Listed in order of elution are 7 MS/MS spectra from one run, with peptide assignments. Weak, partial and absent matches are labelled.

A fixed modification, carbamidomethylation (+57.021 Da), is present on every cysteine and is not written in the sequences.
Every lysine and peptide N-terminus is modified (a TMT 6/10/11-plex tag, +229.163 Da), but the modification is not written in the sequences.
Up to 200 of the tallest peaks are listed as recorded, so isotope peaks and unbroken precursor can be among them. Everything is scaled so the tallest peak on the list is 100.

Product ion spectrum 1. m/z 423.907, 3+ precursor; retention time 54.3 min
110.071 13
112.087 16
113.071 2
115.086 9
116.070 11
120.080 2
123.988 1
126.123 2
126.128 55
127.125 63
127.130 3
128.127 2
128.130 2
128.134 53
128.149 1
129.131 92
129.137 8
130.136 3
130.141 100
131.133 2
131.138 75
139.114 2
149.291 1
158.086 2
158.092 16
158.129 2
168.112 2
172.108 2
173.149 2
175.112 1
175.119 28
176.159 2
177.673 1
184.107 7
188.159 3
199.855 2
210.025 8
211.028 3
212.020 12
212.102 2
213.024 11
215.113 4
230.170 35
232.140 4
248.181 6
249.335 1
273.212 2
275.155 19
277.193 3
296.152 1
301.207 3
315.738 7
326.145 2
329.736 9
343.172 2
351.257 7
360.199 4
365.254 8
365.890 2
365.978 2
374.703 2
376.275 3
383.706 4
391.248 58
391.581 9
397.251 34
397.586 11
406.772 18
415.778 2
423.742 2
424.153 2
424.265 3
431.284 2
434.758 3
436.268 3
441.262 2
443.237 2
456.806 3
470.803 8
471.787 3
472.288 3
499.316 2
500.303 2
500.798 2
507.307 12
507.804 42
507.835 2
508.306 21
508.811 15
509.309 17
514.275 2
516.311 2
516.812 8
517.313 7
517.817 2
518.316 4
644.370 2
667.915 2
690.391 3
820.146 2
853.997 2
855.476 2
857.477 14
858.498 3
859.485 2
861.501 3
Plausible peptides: {"AKAT(+79.97)QGR": 0.90}
Protein: Meiosis-specific nuclear structural protein 1 (CHLRE_17g737100v5, A0A2K3CRG7)
Peak annotations:
m/z 175.119: y1
m/z 232.140: y2
m/z 360.199: y3
m/z 301.207: b1
m/z 329.736: b2^2+
m/z 365.254: b3^2+
m/z 158.092: y1-17
m/z 215.113: y2-17
m/z 343.172: y3-17
m/z 443.237: y4-98
m/z 514.275: y5-98
m/z 436.268: y6-98^2+
m/z 406.772: b4-98^2+
m/z 470.803: b5-98^2+
m/z 499.316: b6-98^2+
m/z 273.212: a1
m/z 391.248: p-98^3+
m/z 112.087: immonium R-17
m/z 230.170: intact tag
m/z 126.123: reporter
m/z 126.128: reporter
m/z 127.125: reporter
m/z 127.130: reporter
m/z 128.127: reporter
m/z 128.130: reporter
m/z 128.134: reporter
m/z 129.131: reporter
m/z 129.137: reporter
m/z 130.136: reporter
m/z 130.141: reporter
m/z 131.133: reporter
m/z 131.138: reporter
m/z 391.581: p-98^3+ iso1

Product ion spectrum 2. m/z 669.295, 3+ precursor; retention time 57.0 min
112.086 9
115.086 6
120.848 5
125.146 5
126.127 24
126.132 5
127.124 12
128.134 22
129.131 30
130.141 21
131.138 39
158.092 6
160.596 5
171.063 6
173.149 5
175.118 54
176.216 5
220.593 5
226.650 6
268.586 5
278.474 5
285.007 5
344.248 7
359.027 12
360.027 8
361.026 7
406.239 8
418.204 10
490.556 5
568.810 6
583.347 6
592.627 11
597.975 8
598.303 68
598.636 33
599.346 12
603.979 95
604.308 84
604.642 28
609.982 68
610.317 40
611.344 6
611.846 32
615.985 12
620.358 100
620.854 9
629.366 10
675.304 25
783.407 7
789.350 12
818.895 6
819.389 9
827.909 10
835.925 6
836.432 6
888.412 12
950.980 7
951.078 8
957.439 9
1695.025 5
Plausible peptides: no reliable match

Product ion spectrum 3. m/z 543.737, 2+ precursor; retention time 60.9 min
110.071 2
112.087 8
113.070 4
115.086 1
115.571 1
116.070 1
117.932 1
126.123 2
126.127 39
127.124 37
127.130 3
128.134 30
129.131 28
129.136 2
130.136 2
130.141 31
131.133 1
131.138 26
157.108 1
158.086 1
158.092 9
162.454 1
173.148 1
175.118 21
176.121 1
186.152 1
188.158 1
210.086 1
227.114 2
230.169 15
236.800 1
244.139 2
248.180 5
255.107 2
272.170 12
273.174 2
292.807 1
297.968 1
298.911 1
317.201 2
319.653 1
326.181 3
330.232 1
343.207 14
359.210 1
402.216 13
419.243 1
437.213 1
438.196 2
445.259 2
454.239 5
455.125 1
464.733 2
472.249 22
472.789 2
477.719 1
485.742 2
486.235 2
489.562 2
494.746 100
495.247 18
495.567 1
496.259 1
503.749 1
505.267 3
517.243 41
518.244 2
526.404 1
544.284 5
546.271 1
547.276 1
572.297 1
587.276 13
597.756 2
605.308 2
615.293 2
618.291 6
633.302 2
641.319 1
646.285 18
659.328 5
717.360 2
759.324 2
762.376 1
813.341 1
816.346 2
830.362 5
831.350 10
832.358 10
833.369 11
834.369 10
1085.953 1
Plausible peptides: {"GDDEVS(+79.97)R": 0.75}
Peak annotations:
m/z 175.118: y1
m/z 402.216: b2
m/z 517.243: b3
m/z 646.285: b4
m/z 157.108: y1-18
m/z 158.092: y1-17
m/z 244.139: y2-98
m/z 343.207: y3-98
m/z 472.249: y4-98
m/z 587.276: y5-98
m/z 618.291: a4
m/z 494.746: p-98^2+
m/z 112.087: immonium R-17
m/z 230.169: intact tag
m/z 126.123: reporter
m/z 126.127: reporter
m/z 127.124: reporter
m/z 127.130: reporter
m/z 128.134: reporter
m/z 129.131: reporter
m/z 129.136: reporter
m/z 130.136: reporter
m/z 130.141: reporter
m/z 131.133: reporter
m/z 131.138: reporter
m/z 176.121: y1 iso1
m/z 495.247: p-98^2+ iso1
m/z 518.244: b3 iso1

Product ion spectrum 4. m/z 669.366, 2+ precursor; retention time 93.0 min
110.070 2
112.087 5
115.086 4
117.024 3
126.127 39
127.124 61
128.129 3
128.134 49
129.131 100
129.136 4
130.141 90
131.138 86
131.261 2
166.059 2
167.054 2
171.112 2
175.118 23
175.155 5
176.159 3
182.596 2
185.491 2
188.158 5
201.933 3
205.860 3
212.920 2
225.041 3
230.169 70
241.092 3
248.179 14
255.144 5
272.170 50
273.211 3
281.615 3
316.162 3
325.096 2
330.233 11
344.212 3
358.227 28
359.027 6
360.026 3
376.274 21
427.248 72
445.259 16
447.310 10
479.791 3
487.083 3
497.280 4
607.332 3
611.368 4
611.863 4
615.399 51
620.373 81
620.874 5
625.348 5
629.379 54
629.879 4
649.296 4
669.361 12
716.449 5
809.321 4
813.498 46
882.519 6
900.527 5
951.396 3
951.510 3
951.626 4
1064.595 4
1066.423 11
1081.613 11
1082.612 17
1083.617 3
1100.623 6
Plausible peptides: {"QS(+79.97)PTPAAK": 0.95}
Peak annotations:
m/z 376.274: y1
m/z 447.310: y2
m/z 615.399: y4
m/z 716.449: y5
m/z 813.498: y6
m/z 358.227: b1
m/z 882.519: y7-98
m/z 427.248: b2-98
m/z 625.348: b4-98
m/z 330.233: a1
m/z 620.373: p-98^2+
m/z 669.361: p^2+
m/z 230.169: intact tag
m/z 126.127: reporter
m/z 127.124: reporter
m/z 128.129: reporter
m/z 128.134: reporter
m/z 129.131: reporter
m/z 129.136: reporter
m/z 130.141: reporter
m/z 131.138: reporter
m/z 620.874: p-98^2+ iso1

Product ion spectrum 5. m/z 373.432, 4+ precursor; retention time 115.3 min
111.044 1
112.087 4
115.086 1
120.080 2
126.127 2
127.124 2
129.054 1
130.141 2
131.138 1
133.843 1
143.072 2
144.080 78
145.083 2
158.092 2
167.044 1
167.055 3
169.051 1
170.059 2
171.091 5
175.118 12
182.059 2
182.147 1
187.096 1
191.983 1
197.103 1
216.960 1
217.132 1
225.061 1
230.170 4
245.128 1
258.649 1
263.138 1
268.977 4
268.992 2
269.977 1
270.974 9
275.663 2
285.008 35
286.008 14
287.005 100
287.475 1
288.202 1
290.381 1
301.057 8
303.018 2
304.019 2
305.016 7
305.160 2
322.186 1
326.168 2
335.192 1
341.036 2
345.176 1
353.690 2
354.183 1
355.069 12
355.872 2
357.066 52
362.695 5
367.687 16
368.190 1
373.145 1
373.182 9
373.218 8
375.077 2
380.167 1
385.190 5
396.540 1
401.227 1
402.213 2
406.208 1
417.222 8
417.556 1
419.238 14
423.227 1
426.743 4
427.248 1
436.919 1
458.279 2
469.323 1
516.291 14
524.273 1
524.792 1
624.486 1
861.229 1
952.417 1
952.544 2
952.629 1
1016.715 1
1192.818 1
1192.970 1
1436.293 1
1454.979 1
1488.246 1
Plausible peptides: no reliable match

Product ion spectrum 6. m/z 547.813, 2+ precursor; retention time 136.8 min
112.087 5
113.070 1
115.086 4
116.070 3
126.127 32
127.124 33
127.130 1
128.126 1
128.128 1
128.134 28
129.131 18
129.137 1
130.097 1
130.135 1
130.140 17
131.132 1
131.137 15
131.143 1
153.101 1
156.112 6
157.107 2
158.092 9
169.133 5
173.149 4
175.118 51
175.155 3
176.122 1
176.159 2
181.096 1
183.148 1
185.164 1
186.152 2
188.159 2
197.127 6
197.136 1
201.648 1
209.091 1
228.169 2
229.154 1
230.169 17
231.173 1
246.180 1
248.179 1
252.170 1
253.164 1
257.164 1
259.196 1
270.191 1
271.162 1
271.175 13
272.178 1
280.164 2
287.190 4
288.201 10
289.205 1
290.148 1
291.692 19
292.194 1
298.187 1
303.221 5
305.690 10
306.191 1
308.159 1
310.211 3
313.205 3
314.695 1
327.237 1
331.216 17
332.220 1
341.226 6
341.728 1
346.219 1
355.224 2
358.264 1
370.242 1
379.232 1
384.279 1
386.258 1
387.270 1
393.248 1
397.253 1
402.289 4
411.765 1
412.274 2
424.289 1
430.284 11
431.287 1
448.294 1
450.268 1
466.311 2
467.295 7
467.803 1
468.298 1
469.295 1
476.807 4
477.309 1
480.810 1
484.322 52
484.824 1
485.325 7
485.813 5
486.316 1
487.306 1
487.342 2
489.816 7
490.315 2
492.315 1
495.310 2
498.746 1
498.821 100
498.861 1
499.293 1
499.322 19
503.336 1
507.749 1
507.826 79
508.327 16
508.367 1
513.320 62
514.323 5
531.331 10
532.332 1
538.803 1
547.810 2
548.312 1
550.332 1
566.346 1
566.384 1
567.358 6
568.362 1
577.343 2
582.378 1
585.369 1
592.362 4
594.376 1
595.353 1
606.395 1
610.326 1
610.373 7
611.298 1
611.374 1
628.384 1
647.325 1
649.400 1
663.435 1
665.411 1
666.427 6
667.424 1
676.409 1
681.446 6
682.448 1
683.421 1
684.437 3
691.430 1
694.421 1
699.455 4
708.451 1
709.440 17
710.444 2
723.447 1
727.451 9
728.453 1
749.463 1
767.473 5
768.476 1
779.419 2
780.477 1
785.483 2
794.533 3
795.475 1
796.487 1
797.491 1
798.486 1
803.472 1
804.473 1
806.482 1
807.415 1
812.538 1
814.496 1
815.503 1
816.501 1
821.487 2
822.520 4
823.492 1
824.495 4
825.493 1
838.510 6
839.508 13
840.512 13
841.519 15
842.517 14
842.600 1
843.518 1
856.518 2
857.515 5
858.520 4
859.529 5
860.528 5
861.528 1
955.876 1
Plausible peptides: {"TVT(+79.97)PVLR": 0.95}
Protein: Uncharacterized protein (CHLRE_12g522200v5, A0A2K3D479)
Peak annotations:
m/z 175.118: y1
m/z 288.201: y2
m/z 387.270: y3
m/z 484.322: y4
m/z 331.216: b1
m/z 430.284: b2
m/z 611.298: b3
m/z 807.415: b5
m/z 157.107: y1-18
m/z 158.092: y1-17
m/z 270.191: y2-18
m/z 271.175: y2-17
m/z 370.242: y3-17
m/z 466.311: y4-18
m/z 467.295: y4-17
m/z 567.358: y5-98
m/z 647.325: y5-18
m/z 666.427: y6-98
m/z 412.274: b2-18
m/z 513.320: b3-98
m/z 610.373: b4-98
m/z 709.440: b5-98
m/z 822.520: b6-98
m/z 303.221: a1
m/z 402.289: a2
m/z 779.419: a5
m/z 498.821: p-98^2+
m/z 538.803: p-18^2+
m/z 547.810: p^2+
m/z 169.133: internal-PV-28
m/z 197.127: internal-PV
m/z 310.211: internal-PVL
m/z 112.087: immonium R-17
m/z 230.169: intact tag
m/z 126.127: reporter
m/z 127.124: reporter
m/z 127.130: reporter
m/z 128.126: reporter
m/z 128.128: reporter
m/z 128.134: reporter
m/z 129.131: reporter
m/z 129.137: reporter
m/z 130.135: reporter
m/z 130.140: reporter
m/z 131.132: reporter
m/z 131.137: reporter
m/z 131.143: reporter
m/z 176.122: y1 iso1
m/z 231.173: intact tag iso1
m/z 272.178: y2-17 iso1
m/z 289.205: y2 iso1
m/z 332.220: b1 iso1
m/z 431.287: b2 iso1
m/z 468.298: y4-17 iso1
m/z 485.325: y4 iso1
m/z 499.322: p-98^2+ iso1
m/z 514.323: b3-98 iso1
m/z 548.312: p^2+ iso1
m/z 568.362: y5-98 iso1
m/z 611.374: b4-98 iso1
m/z 667.424: y6-98 iso1
m/z 710.444: b5-98 iso1

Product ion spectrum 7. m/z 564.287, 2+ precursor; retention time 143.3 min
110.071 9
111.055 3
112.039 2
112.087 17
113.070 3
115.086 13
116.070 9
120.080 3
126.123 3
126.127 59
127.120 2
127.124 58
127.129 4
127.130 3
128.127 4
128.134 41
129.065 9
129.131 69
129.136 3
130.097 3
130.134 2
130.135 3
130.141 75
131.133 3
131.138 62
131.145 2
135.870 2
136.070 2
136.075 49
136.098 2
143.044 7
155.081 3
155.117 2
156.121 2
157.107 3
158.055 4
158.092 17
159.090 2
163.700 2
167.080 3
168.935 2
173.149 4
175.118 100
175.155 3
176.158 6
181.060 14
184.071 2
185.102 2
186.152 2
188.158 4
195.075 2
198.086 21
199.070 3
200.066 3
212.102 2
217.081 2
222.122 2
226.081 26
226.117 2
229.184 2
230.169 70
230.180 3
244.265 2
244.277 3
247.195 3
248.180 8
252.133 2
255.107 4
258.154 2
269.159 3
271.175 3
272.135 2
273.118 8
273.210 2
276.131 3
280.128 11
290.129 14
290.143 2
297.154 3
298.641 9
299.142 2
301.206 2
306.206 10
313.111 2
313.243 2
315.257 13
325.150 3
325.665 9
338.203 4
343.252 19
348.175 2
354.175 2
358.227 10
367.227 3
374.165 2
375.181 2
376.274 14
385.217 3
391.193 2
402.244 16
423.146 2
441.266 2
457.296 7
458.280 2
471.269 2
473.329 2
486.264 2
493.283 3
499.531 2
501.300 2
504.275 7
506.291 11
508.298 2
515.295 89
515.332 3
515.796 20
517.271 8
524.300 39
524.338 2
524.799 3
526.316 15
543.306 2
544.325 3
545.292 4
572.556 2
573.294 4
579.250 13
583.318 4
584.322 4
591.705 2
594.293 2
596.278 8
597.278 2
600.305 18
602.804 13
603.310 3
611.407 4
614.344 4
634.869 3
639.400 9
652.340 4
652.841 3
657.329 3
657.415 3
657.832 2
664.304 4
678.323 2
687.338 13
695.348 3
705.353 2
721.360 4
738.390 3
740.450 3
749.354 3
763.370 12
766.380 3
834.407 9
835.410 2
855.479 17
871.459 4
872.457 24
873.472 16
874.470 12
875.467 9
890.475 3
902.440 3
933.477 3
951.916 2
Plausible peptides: {"INS(+79.97)LTDR": 0.85}
Protein: Carbonic anhydrase (Cah6, Q6S7R9)
Peak annotations:
m/z 175.118: y1
m/z 290.143: y2
m/z 391.193: y3
m/z 504.275: y4
m/z 343.252: b1
m/z 457.296: b2
m/z 157.107: y1-18
m/z 158.092: y1-17
m/z 272.135: y2-18
m/z 273.118: y2-17
m/z 374.165: y3-17
m/z 486.264: y4-18
m/z 573.294: y5-98
m/z 687.338: y6-98
m/z 526.316: b3-98
m/z 639.400: b4-98
m/z 740.450: b5-98
m/z 855.479: b6-98
m/z 315.257: a1
m/z 515.295: p-98^2+
m/z 112.087: immonium R-17
m/z 230.169: intact tag
m/z 126.123: reporter
m/z 126.127: reporter
m/z 127.120: reporter
m/z 127.124: reporter
m/z 127.129: reporter
m/z 127.130: reporter
m/z 128.127: reporter
m/z 128.134: reporter
m/z 129.131: reporter
m/z 129.136: reporter
m/z 130.134: reporter
m/z 130.135: reporter
m/z 130.141: reporter
m/z 131.133: reporter
m/z 131.138: reporter
m/z 131.145: reporter
m/z 515.796: p-98^2+ iso1

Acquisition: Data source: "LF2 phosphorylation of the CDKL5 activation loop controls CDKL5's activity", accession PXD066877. Sample from Chlamydomonas reinhardtii. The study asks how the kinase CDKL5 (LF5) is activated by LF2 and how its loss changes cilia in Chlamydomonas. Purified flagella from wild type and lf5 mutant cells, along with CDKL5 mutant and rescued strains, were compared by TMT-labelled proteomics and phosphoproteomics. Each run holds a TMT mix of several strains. Flagella proteins separated by SDS-PAGE, in-gel trypsin digestion, TMT 6-plex labelling, high-pH reversed-phase fractionation (8 fractions) or Fe-NTA phosphopeptide enrichment; nanoLC C18 on Q Exactive Plus or Orbitrap Fusion. Sample details: method: TMT 6-plex, Q Exactive Plus. The enzyme used for digestion was trypsin. Method used for fragmentation: HCD.